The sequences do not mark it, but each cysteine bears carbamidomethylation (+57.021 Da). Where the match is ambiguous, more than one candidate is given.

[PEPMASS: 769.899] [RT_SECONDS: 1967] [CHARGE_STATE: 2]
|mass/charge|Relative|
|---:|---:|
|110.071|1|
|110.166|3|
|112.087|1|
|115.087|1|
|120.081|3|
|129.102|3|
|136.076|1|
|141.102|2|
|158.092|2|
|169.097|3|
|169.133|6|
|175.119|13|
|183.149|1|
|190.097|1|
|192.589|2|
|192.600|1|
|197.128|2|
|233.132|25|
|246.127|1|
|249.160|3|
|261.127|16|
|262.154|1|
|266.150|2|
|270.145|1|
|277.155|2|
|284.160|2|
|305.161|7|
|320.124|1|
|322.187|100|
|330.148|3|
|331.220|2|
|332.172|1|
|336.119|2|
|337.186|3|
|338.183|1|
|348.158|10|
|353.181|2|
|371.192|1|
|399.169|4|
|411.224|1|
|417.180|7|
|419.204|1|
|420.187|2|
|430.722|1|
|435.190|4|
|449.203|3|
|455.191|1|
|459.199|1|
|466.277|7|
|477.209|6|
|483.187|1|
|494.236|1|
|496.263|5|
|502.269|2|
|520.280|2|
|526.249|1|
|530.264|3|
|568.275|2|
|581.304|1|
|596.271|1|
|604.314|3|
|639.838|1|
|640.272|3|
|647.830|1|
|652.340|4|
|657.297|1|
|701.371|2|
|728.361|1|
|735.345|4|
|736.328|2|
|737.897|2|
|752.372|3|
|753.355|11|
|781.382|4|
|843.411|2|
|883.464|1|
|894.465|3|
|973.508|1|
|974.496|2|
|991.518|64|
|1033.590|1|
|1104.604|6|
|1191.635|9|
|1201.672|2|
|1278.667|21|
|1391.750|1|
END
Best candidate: M(+15.99)ISSLPIEADKYR (0.99)
Modified residues: oxidation on M1
Explained intensity: 50%
Cleavages seen: 12 of 12
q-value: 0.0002
Organism: Homo sapiens
Peak assignments: 175.119 -> y1, 338.183 -> y2, 466.277 -> y3, 581.304 -> y4, 652.340 -> y5, 781.382 -> y6, 894.465 -> y7, 991.518 -> y8, 496.263 -> y8^2, 1104.604 -> y9, 1191.635 -> y10, 1278.667 -> y11, 639.838 -> y11^2, 1391.750 -> y12, 261.127 -> b2, 348.158 -> b3, 435.190 -> b4, 158.092 -> y1-NH3, 973.508 -> y8-H2O, 974.496 -> y8-NH3, 197.128 -> b2-CH4SO, 284.160 -> b3-CH4SO, 330.148 -> b3-H2O, 371.192 -> b4-CH4SO, 417.180 -> b4-H2O, 530.264 -> b5-H2O, 233.132 -> a2, 737.897 -> precursor-CH4SO^2, 411.224 -> int(PIEA), 526.249 -> int(PIEAD), 112.087 -> imm. R-NH3, 136.076 -> imm. Y

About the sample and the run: The analysed material came from Homo sapiens. Sample conditions: material: right atrium biopsy; clinical group: mitral valve regurgitation; fraction: 11. Peptides were produced with trypsin as the protease. Instrument and fragmentation method: Q Exactive, HCD.